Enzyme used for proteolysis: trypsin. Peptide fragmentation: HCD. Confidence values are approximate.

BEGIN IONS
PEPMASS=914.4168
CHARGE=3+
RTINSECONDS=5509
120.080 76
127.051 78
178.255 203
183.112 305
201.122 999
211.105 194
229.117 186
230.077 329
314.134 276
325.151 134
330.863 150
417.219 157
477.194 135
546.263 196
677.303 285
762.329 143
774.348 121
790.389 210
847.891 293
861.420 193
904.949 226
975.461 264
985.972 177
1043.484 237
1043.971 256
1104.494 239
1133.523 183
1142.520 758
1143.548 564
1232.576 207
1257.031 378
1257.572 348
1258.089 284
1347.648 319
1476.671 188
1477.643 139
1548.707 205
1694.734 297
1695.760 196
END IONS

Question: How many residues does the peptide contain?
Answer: Residues: 24.

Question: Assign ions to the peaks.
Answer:
120.080: F immonium
201.122: a2+
211.105: b2-H2O+
229.117: b2+
230.077: internal-GGD
314.134: internal-DPT
325.151: b4-H2O+
417.219: y3+
477.194: internal-PTDY
546.263: y4+
677.303: y5+
774.348: y13++
790.389: y6+
847.891: y14++
861.420: y7+
975.461: y8+
985.972: y16++
1043.484: y17++
1104.494: y9+
1133.523: y19-H2O++
1142.520: y19++
1347.648: y11+
1476.671: y12+

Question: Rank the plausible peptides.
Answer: EVGGDPTDYLFAEDKENALMEQNR (confidence 99%)

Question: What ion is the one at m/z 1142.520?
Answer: m/z 1142.520: y19++, the last 19 residues (PTDYLFAEDKENALMEQNR), charge 2+.